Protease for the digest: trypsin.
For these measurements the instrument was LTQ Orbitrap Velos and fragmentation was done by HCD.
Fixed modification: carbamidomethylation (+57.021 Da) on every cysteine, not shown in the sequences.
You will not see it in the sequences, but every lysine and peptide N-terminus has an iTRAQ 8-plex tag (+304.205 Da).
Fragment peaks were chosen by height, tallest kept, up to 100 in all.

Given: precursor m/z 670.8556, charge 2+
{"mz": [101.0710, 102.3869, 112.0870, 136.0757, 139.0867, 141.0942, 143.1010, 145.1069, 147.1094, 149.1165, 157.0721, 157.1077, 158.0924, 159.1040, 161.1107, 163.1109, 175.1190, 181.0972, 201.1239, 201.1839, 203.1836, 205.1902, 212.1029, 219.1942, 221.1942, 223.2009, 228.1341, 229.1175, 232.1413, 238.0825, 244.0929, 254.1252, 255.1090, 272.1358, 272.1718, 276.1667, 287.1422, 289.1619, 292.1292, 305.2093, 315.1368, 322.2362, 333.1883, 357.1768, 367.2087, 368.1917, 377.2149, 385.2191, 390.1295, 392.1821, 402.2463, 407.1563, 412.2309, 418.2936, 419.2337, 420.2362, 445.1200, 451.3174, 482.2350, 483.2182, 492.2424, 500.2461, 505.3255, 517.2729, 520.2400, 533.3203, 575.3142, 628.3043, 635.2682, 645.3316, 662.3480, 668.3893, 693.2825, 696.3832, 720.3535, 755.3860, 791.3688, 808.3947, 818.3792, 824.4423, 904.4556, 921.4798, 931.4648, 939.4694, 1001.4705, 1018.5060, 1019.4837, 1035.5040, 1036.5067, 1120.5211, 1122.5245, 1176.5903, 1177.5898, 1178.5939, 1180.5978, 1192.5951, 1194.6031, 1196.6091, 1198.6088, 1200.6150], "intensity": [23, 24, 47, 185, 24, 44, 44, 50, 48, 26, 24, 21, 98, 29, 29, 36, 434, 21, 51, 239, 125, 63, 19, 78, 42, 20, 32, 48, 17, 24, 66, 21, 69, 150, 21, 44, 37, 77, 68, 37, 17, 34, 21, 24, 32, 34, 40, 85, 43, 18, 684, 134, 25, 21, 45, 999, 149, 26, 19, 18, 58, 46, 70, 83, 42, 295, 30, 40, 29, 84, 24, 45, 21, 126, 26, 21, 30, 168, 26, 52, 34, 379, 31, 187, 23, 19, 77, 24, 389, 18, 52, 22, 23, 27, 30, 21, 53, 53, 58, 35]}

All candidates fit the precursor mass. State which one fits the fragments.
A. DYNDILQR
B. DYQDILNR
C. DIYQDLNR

DIYQDLNR, choice C. Matched fragment ions of the b and y series: 3 for A, 6 for B and 12 for C.

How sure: confident
Fragment assignments: 101.0710 (imm Q), 112.0870 (imm R-NH3), 136.0757 (imm Y), 157.1077 (y1-H2O), 158.0924 (y1-NH3), 175.1190 (y1), 201.1239 (internal DL-CO), 228.1341 (internal LN), 229.1175 (internal DL), 244.0929 (internal QD), 272.1358 (y2-NH3), 289.1619 (y2), 292.1292 (internal YQ), 305.2093 (whole tag), 357.1768 (internal QDL), 385.2191 (y3-NH3), 402.2463 (y3), 407.1563 (internal YQD), 420.2362 (b1), 500.2461 (y4-NH3), 505.3255 (a2), 517.2729 (y4), 520.2400 (internal IYQD), 533.3203 (b2), 628.3043 (y5-NH3), 645.3316 (y5), 662.3480 (precursor-NH3^2), 668.3893 (a3), 696.3832 (b3), 791.3688 (y6-NH3), 808.3947 (y6), 824.4423 (b4), 904.4556 (y7-NH3), 921.4798 (y7), 939.4694 (b5)